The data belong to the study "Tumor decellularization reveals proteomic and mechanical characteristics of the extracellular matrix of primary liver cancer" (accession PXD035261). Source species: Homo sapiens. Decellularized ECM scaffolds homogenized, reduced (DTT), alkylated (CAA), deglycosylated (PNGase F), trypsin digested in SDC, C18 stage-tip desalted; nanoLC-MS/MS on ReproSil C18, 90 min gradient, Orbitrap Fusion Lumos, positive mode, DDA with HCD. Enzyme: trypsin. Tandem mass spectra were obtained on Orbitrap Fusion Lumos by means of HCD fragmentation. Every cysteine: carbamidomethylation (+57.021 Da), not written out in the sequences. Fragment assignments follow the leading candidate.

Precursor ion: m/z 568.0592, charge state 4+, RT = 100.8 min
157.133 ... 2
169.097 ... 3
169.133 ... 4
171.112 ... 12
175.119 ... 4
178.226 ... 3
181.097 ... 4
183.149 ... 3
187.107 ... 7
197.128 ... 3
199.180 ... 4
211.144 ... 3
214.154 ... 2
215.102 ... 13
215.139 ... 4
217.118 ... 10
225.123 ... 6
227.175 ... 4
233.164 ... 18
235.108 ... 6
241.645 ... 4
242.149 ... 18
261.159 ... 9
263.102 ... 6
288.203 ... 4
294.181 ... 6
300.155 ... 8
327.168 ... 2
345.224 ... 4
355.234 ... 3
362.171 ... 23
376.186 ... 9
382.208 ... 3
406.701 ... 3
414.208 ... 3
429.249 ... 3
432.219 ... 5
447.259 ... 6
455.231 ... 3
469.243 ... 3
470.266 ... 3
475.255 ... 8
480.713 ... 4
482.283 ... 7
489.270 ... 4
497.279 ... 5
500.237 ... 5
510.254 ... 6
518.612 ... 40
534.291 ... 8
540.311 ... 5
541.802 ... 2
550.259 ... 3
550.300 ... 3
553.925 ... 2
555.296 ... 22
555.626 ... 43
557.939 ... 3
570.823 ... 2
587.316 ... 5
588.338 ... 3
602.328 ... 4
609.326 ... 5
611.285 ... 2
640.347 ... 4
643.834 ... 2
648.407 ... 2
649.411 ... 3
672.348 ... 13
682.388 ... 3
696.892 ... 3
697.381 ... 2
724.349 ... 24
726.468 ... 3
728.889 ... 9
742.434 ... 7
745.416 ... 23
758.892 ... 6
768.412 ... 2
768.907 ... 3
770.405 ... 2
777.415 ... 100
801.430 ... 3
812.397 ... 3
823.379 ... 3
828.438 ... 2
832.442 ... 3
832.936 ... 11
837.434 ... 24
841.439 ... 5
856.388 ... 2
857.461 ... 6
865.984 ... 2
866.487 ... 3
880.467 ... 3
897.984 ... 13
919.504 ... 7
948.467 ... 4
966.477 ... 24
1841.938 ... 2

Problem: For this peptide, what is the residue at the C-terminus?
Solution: R = arginine.

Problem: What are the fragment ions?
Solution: y1 +R 175.12, y2 +L 288.20, y3 +G 345.22, y4 +H 482.28, y4²⁺ 241.65, y6 +FI 742.43, y7 +N[Deamidated] 857.46, y11²⁺ 643.83, y12²⁺ +G 672.35, y13²⁺ +L 728.89, y14²⁺ +P 777.42, y14³⁺ 518.61, y15²⁺ +Q 841.44, y16²⁺ +L 897.98, b2 +VD 215.10, b3 +F 362.17, b4 +I 475.26, b5 +L 588.34, y12-CH4SO²⁺ 640.35, y13-CH4SO²⁺ 696.89, y14-CH4SO²⁺ 745.42, y14-NH3²⁺ 768.91, y15-NH3²⁺ 832.94, y16-CH4SO²⁺ 865.98, a2 187.11, a4 447.26, ILQ internal 355.23, DFI internal 376.19, DFIL internal 489.27, y16-CH4SO²⁺ 13C 866.49

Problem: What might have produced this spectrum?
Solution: VDFILQPLGM[Oxidation]GPKN[Deamidated]FIHGLR
Probability correct: 90%
Other contenders: VDFILQPLGMGP[Oxidation]KN[Deamidated]FIHGLR (confidence 5%)
The site of the modification is ambiguous.

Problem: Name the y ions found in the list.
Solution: y1, y2, y3, y4, y6, y7, y11, y12, y13, y14, y15 and y16.

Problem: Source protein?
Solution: Carboxypeptidase Z (CPZ, Q66K79), residues 577 to 596.

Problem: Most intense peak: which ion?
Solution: m/z 777.415 is due to y14²⁺, that is, the last 14 residues (PLGMGPKNFIHGLR), charge 2+.

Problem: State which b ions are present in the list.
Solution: b2, b3, b4 and b5.